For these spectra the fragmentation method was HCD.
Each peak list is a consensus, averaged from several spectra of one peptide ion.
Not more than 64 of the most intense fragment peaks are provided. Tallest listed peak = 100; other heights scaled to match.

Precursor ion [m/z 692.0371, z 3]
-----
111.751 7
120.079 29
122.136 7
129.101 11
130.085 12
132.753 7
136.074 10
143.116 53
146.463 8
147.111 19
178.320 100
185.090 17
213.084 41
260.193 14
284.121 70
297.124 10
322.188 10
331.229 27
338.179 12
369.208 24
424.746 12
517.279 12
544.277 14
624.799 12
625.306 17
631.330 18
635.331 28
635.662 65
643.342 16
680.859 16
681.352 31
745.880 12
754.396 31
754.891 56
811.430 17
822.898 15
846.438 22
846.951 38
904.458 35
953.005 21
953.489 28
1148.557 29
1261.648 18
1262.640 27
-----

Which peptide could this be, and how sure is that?
* GLPDALFVIDADHEHIAIK	firm, 99%

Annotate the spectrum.
imm(F) (120.079) | y1-H2O+ (129.101) | y1-NH3+ (130.085) | a2+ (143.116) | y1+ (147.111) | y2+ (260.193) | int PDA (284.121) | int HIA (322.188) | y3+ (331.229) | y9++ (517.279) | int PDALF (544.277) | y11++ (631.330) | y17+++ (635.331) | int PDALFV (643.342) | y12++ (680.859) | y13-NH3++ (745.880) | y13++ (754.396) | y13++ 13C (754.891) | y15++ (846.438) | y15++ 13C (846.951) | y10+ (1148.557) | y11+ (1261.648) | y11+ 13C (1262.640)